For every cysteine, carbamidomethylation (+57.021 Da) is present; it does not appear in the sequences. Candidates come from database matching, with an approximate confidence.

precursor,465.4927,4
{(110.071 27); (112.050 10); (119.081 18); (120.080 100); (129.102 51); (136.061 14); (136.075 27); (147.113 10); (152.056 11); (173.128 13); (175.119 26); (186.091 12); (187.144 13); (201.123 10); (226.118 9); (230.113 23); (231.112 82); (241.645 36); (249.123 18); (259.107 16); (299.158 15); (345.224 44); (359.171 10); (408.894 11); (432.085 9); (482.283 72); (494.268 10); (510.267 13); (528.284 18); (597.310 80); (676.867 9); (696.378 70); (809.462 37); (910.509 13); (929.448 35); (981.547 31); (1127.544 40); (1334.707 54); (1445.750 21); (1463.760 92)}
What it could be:
* EFTQQN[Deamidated]KATLVDHGIR via the M+1 peak (confidence 60%)
* EFTQQ[Deamidated]NKATLVDHGIR via the M+1 peak (confidence 25%)
Protein: Acetyl-CoA carboxylase 1 (ACACA, Q13085)
Peak labels (top candidate): [(120.080, "immonium F"), (1463.760, "y13-NH3"), (597.310, "y5"), (482.283, "y4"), (696.378, "y6"), (1334.707, "y12-H2O"), (345.224, "y3"), (809.462, "y7"), (241.645, "y4++"), (981.547, "y9"), (110.071, "immonium H"), (175.119, "y1"), (230.113, "internal TQ"), (249.123, "a2"), (259.107, "b2-H2O"), (299.158, "y5++"), (910.509, "y8"), (408.894, "y11+++"), (494.268, "y13+++"), (676.867, "y12++")]

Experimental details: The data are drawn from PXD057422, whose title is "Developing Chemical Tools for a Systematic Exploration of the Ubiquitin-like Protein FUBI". The sample was taken from Homo sapiens. Experimental condition: strain: HEK293T; material: cell lysate pulldown; extract: neutravidin affinity pulldown. Proteins were digested with trypsin. Spectrometer: Orbitrap Exploris 480. The software merged each recognised isotope cluster into one peak at charge 1.